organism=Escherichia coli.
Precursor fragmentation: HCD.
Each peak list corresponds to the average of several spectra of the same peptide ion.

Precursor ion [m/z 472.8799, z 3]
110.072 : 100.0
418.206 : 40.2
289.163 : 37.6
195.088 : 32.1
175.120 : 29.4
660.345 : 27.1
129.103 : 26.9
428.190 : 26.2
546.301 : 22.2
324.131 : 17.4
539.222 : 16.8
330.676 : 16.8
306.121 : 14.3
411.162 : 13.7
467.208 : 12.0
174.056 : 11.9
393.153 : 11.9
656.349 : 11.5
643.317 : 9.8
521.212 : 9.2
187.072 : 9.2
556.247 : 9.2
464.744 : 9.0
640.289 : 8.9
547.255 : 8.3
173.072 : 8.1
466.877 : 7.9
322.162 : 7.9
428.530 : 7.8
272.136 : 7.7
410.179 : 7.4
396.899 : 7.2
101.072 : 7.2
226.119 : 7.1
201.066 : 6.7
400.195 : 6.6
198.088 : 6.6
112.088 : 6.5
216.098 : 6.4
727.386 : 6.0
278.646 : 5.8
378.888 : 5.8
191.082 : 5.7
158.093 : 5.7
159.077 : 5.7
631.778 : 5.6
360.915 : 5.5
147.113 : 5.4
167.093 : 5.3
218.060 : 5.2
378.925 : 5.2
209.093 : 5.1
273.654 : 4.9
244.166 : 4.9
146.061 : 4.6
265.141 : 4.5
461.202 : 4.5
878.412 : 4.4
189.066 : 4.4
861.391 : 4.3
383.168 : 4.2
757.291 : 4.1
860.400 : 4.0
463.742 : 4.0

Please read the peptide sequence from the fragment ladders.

Precursor at m/z 472.8799 and 3+, hence neutral mass 1415.618 Da.

y ions in order from the C-terminus, measured from water plus a proton (19.018):
y1 175.120: +156.102 = R
y2 289.163: +114.043 = N
y3 418.206: +129.043 = E
y4 546.301: +128.095 = K
y5 660.345: +114.044 = N
y(n) 878.412: +218.067 = maybe A + M(+15.99), or M + S; order not shown
Remainder from the last y ion to MH+: 538.21 = a gap, left open

b series, N-terminal residue first, counted from a proton (1.007):
b2 195.088: +194.081 = maybe G + H; order not shown
b3 324.131: +129.043 = E
b4 411.162: +87.031 = S
b5 539.222: +128.060 = Q
b(n) 757.291: +218.069 = maybe A + M(+15.99), or M + S; order not shown

These singly charged ions give only part of the sequence: {194.081}ESQ{218.069}NKENR.

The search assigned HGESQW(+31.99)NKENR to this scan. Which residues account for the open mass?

- HG: calculated 194.080, observed 194.081
- W(+31.99): calculated 218.069, observed 218.069
Whole peptide: calculated 1415.618 Da, measured 1415.618.

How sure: 99%
Assignments:
- imm H, 110.072
- y3, 418.206
- y2, 289.163
- b2, 195.088
- y1, 175.120
- y5, 660.345
- y4, 546.301
- b3, 324.131
- b5, 539.222
- y5++, 330.676
- b3-H2O, 306.121
- b4, 411.162
- prec-NH3+++, 467.208
- b4-H2O, 393.153
- y5-NH3, 643.317
- b5-H2O, 521.212
- internal-GE, 187.072
- y10++, 640.289
- y8++, 547.255
- prec-H2O+++, 466.877
- y5-NH3++, 322.162
- y2-NH3, 272.136
- imm Q, 101.072
- y3-H2O, 400.195
- internal-SQ-H2O, 198.088
- imm R-NH3, 112.088
- internal-SQ, 216.098
- y1-NH3, 158.093
- internal-GE-CO, 159.077
- y10-NH3++, 631.778
- a2, 167.093
- y4++, 273.654
- y4-NH3++, 265.141
- y6, 878.412
- y6-NH3, 861.391
- a4, 383.168
- b6, 757.291
- y6-H2O, 860.400